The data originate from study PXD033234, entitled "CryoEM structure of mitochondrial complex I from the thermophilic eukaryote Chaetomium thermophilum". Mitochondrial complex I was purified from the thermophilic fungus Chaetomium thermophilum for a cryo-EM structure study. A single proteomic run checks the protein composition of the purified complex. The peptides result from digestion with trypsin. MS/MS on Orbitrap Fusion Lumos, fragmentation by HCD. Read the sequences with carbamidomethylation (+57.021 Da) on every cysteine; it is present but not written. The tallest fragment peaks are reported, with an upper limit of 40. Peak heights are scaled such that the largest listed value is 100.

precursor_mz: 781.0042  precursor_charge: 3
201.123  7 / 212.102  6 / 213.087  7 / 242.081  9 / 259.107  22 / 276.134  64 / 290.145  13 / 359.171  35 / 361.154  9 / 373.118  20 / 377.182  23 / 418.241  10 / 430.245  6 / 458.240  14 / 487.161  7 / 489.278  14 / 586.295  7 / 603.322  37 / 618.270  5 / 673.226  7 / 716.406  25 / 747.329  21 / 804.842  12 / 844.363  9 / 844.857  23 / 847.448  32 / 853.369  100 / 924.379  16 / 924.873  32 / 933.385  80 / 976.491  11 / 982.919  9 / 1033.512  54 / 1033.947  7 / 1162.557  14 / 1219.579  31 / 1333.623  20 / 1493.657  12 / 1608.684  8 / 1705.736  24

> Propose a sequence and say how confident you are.
FQTVCPDCNGEGEMINAKDR
Assignment confidence: 99%
Not ruled out: none in contention

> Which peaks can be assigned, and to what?
201.12 int TV
213.09 int PD
259.11 b2-17
276.13 b2
290.15 y2
359.17 b3-18
361.15 int TVC
373.12 int CPD
377.18 b3
418.24 y3
458.24 b4-18
487.16 int PDCN
489.28 y4
586.30 y5-17
603.32 y5
618.27 b5-18
673.23 int PDCNGE
716.41 y6
747.33 y13^2
804.84 y14^2
844.36 y15-18^2
844.86 y15-17^2
847.45 y7
853.37 y15^2
924.38 y16-18^2
924.87 y16-17^2
933.39 y16^2
976.49 y8
982.92 y17^2
1033.51 y9
1162.56 y10
1219.58 y11
1333.62 y12
1493.66 y13
1608.68 y14
1705.74 y15

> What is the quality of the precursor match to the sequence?
Calculation gives m/z 781.0050, hence an error of -1.1 ppm.

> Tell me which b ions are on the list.
b2 and b3.